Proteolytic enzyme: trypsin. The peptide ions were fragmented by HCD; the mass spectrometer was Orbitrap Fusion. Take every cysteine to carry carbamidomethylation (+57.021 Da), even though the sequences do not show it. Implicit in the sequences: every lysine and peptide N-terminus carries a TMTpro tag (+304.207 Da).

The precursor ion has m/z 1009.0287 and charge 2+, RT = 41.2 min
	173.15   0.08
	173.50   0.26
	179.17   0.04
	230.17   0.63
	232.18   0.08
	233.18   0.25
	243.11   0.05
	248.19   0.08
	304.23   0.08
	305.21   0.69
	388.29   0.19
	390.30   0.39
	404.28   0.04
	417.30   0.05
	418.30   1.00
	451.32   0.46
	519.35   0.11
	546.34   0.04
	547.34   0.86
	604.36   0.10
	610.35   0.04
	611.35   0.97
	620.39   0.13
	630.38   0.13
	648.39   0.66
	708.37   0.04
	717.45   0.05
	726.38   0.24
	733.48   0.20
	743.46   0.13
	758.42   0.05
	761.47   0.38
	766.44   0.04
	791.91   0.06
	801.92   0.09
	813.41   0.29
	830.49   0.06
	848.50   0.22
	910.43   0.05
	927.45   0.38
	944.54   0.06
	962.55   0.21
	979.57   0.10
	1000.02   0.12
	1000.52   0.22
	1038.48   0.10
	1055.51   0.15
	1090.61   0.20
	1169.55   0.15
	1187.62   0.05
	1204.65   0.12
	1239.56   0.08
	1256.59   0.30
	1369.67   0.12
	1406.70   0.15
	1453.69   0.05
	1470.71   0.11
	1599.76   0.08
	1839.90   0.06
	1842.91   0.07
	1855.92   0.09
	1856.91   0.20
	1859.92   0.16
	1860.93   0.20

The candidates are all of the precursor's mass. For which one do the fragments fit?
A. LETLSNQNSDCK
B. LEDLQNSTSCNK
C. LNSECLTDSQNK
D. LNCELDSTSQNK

Select A (LETLSNQNSDCK). b and y ions with a match: 20 for A, 6 for B, 3 for C and 3 for D.

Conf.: almost certain
Fragment matches: 243.11 int NQ | 305.21 tag ion | 390.30 a1 | 418.30 b1 | 451.32 y1 | 519.35 a2 | 547.34 b2 | 611.35 y2 | 620.39 a3 | 630.38 b3-H2O | 648.39 b3 | 708.37 y3-H2O | 726.38 y3 | 733.48 a4 | 743.46 b4-H2O | 761.47 b4 | 813.41 y4 | 830.49 b5-H2O | 848.50 b5 | 910.43 y5-NH3 | 927.45 y5 | 944.54 b6-H2O | 962.55 b6 | 1000.02 precursor-H2O++ | 1000.52 precursor-NH3++ | 1038.48 y6-NH3 | 1055.51 y6 | 1090.61 b7 | 1169.55 y7 | 1187.62 b8-NH3 | 1204.65 b8 | 1239.56 y8-NH3 | 1256.59 y8 | 1369.67 y9 | 1406.70 b10 | 1453.69 y10-NH3 | 1470.71 y10 | 1599.76 y11